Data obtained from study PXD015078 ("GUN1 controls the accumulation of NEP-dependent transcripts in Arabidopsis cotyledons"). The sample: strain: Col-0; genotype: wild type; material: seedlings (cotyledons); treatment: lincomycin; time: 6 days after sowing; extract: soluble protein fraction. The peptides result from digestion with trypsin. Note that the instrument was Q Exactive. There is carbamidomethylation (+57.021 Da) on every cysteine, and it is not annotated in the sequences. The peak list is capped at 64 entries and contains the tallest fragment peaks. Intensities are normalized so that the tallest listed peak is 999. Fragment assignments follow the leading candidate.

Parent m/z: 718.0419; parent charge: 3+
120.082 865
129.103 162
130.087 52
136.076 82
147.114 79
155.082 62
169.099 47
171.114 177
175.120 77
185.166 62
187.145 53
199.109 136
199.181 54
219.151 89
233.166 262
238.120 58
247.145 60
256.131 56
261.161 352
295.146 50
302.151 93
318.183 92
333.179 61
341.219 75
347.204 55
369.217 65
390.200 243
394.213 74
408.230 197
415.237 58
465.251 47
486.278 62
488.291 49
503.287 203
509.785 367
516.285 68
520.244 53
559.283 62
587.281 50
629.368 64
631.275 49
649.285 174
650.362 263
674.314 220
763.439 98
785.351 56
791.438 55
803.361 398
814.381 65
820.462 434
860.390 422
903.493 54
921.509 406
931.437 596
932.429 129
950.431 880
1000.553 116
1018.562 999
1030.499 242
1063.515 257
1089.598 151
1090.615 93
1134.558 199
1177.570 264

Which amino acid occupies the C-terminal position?
K = lysine.

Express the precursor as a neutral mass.
2151.104 Da, i.e. (m/z − 1.00728) × 3.

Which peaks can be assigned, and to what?
1018.56 is y10; 950.43 is b8; 120.08 is Imm-F; 820.46 is y8; 921.51 is y9; 803.36 is b7; 509.79 is y10++; 261.16 is internal FL; 233.17 is internal FL-CO; 1063.52 is b9; 390.20 is y4; 503.29 is y5; 1134.56 is b10; 171.11 is internal GL; 649.29 is b5; 129.10 is y1-H2O; 1089.60 is y11; 199.11 is internal PT; 932.43 is b8-H2O; 1000.55 is y10-H2O; 763.44 is y7; 302.15 is internal PGF; 318.18 is internal GFL; 147.11 is y1; 516.29 is internal PTGLF; 369.22 is internal PTGL; 629.37 is internal PTGLFL; 155.08 is internal PG; 333.18 is y3; 238.12 is internal PTG-H2O; 415.24 is internal PGFL; 256.13 is internal PTG; 785.35 is b7-H2O; 903.49 is y9-H2O; 520.24 is b4; 130.09 is y1-NH3; 631.28 is b5-H2O; 169.10 is internal AP

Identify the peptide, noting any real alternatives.
  KDFEEPGFLAPTGLFLGGEK, 0.99

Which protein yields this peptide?
Profilin-1 (PRF1, Q42449), residues 52 to 71 (not unique: other genes encoding it, 2).

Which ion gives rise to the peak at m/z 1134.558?
m/z 1134.558 corresponds to b10, i.e. the first 10 residues (KDFEEPGFLA), charge 1+.